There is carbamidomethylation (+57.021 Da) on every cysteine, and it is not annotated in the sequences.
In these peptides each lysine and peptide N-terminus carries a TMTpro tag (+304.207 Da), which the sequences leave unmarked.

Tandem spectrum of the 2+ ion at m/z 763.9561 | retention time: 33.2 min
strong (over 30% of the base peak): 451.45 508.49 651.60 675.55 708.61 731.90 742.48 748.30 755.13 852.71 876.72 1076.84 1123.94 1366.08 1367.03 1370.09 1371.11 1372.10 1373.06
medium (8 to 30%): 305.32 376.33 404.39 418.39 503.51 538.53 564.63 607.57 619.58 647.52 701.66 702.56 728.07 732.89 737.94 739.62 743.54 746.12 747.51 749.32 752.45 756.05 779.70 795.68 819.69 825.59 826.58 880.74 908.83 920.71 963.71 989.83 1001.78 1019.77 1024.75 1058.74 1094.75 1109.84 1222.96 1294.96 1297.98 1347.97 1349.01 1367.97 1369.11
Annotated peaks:
ion	m/z
y(1)	451.45
y(2)	538.53
y(3)	651.60
y(5)	795.68
y(6)	852.71
y(8)	1024.75
y(9)	1123.94
b(1)	404.39
b(2)	503.51
b(4)	675.55
b(7)	876.72
b(8)	989.83
b(9)	1076.84
b(9)-H2O	1058.74
a(4)	647.52
parent-H2O 2+	755.13
Likeliest peptide: VVGDGGSISK
Conf.: 98%
Alternatives: none
PTMs: only the fixed ones; Elemental formula: C54[13C]14H117N13[15N]4O21; Calculated monoisotopic mass: 1525.8961 Da; Precursor mass error: +1.0 ppm; Matched intensity: 29%; Cleavages seen: 7 of 9; Protein: Tubulin epsilon chain (TUBE1, Q9UJT0); Position in protein: 52-61; Organism: Homo sapiens; Observed mass: 1525.898 Da; Stretches of unproven order: G3-D4, G6-S7

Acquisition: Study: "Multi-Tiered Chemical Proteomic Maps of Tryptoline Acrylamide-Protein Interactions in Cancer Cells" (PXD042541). The specimen is from Homo sapiens. Conditions of this sample: strain: Ramos; material: cells. Proteolysis: trypsin. Ions fragmented via CID. The fragment scans are low resolution (about ±0.5 m/z).